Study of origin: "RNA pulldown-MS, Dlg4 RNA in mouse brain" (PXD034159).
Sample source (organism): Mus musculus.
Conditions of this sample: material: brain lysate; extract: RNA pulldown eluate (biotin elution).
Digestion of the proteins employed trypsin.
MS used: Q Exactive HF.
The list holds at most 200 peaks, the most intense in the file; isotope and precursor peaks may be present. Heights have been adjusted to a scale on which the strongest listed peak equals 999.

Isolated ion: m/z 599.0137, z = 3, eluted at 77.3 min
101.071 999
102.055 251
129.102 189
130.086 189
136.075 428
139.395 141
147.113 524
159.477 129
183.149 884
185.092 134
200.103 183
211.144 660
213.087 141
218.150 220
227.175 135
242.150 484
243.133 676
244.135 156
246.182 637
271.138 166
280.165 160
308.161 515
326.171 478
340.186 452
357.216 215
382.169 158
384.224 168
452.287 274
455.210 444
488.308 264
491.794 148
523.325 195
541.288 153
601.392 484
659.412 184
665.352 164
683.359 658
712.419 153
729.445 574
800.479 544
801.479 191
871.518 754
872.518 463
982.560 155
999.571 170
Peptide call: ETLEPLIQAAQLLQ[Deamidated]VK
Estimated probability: 98%
Elemental formula: C81H139N19O26
Calculated monoisotopic mass: 1794.0139 Da
Mass error: +3.0 ppm
Matched intensity: 83%
Bond coverage: 9 of 15
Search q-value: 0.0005
Source protein: Unconventional myosin-Va (Myo5a, Q99104)
Residues whose order the peaks leave open: E1-L6, L13-Q14
Marked peaks:
101.071  immonium Q
102.055  a1
129.102  y1-H2O
130.086  y1-NH3
147.113  y1
183.149  internal PL-CO
200.103  internal QA
211.144  internal PL
213.087  b2-H2O
227.175  internal LI
242.150  internal IQ
243.133  internal LE
244.135  internal LE isotope
246.182  y2
271.138  internal QAA
326.171  b3-H2O
340.186  internal LEP
384.224  internal IQAA
452.287  internal PLIQ
455.210  b4-H2O
488.308  y4
523.325  internal PLIQA
601.392  y5
665.352  b6-H2O
683.359  b6
712.419  y6-NH3
729.445  y6
800.479  y7
801.479  y7 isotope
871.518  y8
872.518  y8 isotope
982.560  y9-NH3
999.571  y9